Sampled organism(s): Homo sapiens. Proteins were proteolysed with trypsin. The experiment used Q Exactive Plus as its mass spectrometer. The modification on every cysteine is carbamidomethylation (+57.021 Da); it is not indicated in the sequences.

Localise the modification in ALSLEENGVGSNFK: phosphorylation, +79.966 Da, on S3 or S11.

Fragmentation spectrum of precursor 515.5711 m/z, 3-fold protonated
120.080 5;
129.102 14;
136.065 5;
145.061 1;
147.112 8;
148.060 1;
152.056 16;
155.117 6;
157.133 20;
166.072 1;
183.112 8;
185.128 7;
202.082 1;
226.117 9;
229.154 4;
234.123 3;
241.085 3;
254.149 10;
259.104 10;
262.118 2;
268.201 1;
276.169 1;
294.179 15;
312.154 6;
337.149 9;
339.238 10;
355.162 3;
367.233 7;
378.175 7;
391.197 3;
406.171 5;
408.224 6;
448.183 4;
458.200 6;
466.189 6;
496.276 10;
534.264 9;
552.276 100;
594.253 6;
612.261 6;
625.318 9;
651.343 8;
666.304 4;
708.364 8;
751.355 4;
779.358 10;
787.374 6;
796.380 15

Site assignment: S3 (ALS(+79.97)LEENGVGSNFK). ion(s): y_5 at 552.276, y_6 at 651.343 and y_7 at 708.364 | fits: S3 | does not fit: S11.

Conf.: confident
Interpreted peaks: y_1 147.112; y_2 294.179; y_3 408.224; y_5 552.276; y_6 651.343; y_7 708.364; b_2 185.128; b_5 594.253; y_1-H2O 129.102; y_2-H2O 276.169; y_3-NH3 391.197; y_5-H2O 534.264; b_3-H3PO4 254.149; b_4-H3PO4 367.233; b_5-H3PO4 496.276; b_6-H3PO4 625.318; b_8-H3PO4 796.380; a_2 157.133; internal GS 145.061; internal SN 202.082; internal NF-CO 234.123; internal GSN 259.104; internal NF 262.118; internal GSNF 406.171; Imm-F 120.080